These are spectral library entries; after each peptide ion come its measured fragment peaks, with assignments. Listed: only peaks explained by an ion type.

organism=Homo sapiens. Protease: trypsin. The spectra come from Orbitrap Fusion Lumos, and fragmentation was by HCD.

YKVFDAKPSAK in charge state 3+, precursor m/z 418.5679
1) 120.081: 11% (imm(F))
2) 129.102: 100% (y1-H2O)
3) 130.086: 8% (y1-NH3)
4) 136.076: 31% (imm(Y))
5) 147.113: 9% (y1)
6) 200.139: 7% (y2-H2O)
7) 201.621: 6% (y4 2+)
8) 218.150: 6% (y2)
9) 219.149: 13% (internal-VF-CO)
10) 247.144: 6% (internal-VF)
11) 292.165: 7% (b2)
12) 301.187: 10% (y6 2+)
13) 305.182: 5% (y3)
14) 358.700: 3% (y7 2+)
15) 362.171: 4% (internal-VFD)
16) 384.224: 6% (y4-H2O)
17) 391.233: 6% (b3)
18) 402.234: 56% (y4)
19) 432.234: 14% (y8 2+)
20) 481.768: 10% (y9 2+)
21) 490.266: 5% (internal-KVFD)
22) 530.329: 3% (y5)
23) 545.816: 7% (y10 2+)
24) 601.366: 9% (y6)
25) 653.329: 5% (b5)
26) 716.393: 19% (y7)
27) 863.460: 11% (y8)
ID confidence: secure, 99%

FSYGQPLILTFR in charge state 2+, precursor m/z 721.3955
1) 136.076: 41% (imm(Y))
2) 175.119: 9% (y1)
3) 207.112: 11% (a2)
4) 235.107: 10% (b2)
5) 349.150: 11% (internal-YGQ)
6) 380.160: 8% (b3-H2O)
7) 423.234: 8% (y3)
8) 536.318: 15% (y4)
9) 649.402: 8% (y5)
10) 859.538: 100% (y7)
11) 987.596: 6% (y8)
12) 1044.617: 18% (y9)
ID confidence: secure, 99%